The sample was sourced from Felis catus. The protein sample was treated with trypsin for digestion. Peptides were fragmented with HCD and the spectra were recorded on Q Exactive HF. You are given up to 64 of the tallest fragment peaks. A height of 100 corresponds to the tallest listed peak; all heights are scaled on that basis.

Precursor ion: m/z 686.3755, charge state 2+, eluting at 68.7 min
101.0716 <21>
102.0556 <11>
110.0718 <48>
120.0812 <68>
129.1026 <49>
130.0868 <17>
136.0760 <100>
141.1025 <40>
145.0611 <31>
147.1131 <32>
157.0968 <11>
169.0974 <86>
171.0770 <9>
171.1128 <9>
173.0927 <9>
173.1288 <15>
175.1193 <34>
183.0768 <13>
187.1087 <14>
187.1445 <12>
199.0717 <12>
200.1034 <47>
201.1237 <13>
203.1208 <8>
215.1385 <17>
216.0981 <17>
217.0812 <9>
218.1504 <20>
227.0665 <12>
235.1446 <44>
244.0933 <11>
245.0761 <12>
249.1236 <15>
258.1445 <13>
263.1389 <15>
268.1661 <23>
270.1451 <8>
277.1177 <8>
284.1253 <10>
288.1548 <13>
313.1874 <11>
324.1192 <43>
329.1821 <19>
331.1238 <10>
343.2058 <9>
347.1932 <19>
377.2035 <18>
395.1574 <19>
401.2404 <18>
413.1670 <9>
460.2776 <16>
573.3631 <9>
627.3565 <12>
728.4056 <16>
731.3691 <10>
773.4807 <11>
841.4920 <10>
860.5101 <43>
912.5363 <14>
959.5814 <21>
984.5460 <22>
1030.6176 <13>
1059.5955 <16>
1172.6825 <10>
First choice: EDPAVSSLLIEAK
Certainty: near certain, 99%
Runners-up: nothing close
Modified residues: none
Chemical formula: C60H102N14O22
Monoisotopic mass: 1370.7293 Da
Precursor mass error: +5.2 ppm
Share of listed intensity explained: 36%
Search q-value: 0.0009
Protein match: Glutathione-dependent dehydroascorbate reductase (GSTO1, A0ABI7VZF3)
Protein's organism: Felis catus
Annotation: y1 = 147.11; y2 = 218.15; y3 = 347.19; y4 = 460.28; y5 = 573.36; y7 = 773.48; y8 = 860.51; y9 = 959.58; y10 = 1030.62; b2 = 245.08; b4 = 413.17; y1-H2O = 129.10; y1-NH3 = 130.09; y2-NH3 = 201.12; y3-H2O = 329.18; b2-H2O = 227.07; b3-H2O = 324.12; b4-H2O = 395.16; a1 = 102.06; a2 = 217.08; AVS internal = 258.14; PAV internal = 268.17; SSL-H2O internal = 270.15; DPA internal = 284.13; SSL internal = 288.15; SSLL internal = 401.24